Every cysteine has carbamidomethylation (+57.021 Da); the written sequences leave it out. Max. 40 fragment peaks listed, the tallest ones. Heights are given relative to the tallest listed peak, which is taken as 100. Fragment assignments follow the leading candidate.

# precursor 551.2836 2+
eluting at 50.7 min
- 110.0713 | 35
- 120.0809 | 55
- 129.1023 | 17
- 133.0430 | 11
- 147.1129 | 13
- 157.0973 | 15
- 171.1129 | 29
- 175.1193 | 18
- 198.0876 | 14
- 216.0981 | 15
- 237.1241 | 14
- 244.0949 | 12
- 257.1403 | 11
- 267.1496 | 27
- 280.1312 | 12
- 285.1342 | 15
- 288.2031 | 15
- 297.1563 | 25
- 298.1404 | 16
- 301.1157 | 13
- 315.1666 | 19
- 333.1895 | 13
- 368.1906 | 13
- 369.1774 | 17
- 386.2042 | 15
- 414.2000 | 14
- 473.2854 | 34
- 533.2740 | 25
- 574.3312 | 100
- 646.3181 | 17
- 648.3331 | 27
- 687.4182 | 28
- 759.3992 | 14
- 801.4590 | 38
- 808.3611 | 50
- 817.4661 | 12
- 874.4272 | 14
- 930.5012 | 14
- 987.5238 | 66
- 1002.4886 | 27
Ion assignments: 175.1193 [y1], 288.2031 [y2], 646.3181 [y5], 759.3992 [y6], 874.4272 [y7], 1002.4886 [y9], 157.0973 [b2], 386.2042 [y3-17], 129.1023 [a2]
Proposed peptide: VGADLQDDIR
Match probability: 99%
Molecular formula: C45H76N14O18
Theoretical neutral mass: 1100.5462 Da
Error: +5.8 ppm
Intensity explained: 16%
Bond coverage: 7 of 9
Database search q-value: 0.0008
From protein: Mitochondrial enolase superfamily member 1 (enosf1, F1Q510)
Organism: Danio rerio
Measured neutral mass: 1100.553 Da

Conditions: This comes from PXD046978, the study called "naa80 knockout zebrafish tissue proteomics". Origin (species): Danio rerio. Conditions of this sample: material: gut; genotype: wild type. The protease used was trypsin. Instrument and fragmentation method: Orbitrap Exploris 480, HCD.